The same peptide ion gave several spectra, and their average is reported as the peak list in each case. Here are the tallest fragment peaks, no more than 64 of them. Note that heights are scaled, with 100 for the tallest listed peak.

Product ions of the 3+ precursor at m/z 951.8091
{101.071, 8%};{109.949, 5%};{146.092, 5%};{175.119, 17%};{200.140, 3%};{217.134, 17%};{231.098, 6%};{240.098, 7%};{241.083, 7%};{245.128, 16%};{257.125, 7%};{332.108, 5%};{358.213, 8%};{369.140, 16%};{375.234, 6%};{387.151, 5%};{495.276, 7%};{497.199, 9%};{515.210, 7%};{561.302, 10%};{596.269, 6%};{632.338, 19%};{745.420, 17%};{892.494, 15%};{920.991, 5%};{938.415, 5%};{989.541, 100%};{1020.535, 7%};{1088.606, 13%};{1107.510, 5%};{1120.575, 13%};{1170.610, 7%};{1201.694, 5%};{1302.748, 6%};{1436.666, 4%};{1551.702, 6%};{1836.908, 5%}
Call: EEQQVAESIALTDDTLVPFLAGETVR and a sodium ion in place of a proton (+21.982 Da), position not fixed by the fragments (high)
Protein match: Dihydroorotase (pyrC, P05020) | Protein positions: 318-343 | Protein's organism: Escherichia coli
Peak labels: 101.071 is imm Q | 175.119 is y1 | 217.134 is internal PF-CO | 231.098 is a2 | 241.083 is b2-H2O | 245.128 is internal PF | 257.125 is internal QQ | 358.213 is y3-NH3 | 369.140 is b3-H2O | 375.234 is y3 | 387.151 is b3 | 495.276 is y9++ | 497.199 is b4-H2O | 515.210 is b4 | 561.302 is y5 | 596.269 is b5-H2O | 632.338 is y6 | 745.420 is y7 | 892.494 is y8 | 989.541 is y9 | 1020.535 is y19++ | 1088.606 is y10 | 1120.575 is y21++ | 1201.694 is y11 | 1302.748 is y12 | 1436.666 is b13

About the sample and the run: Source organism: Escherichia coli. These are HCD spectra.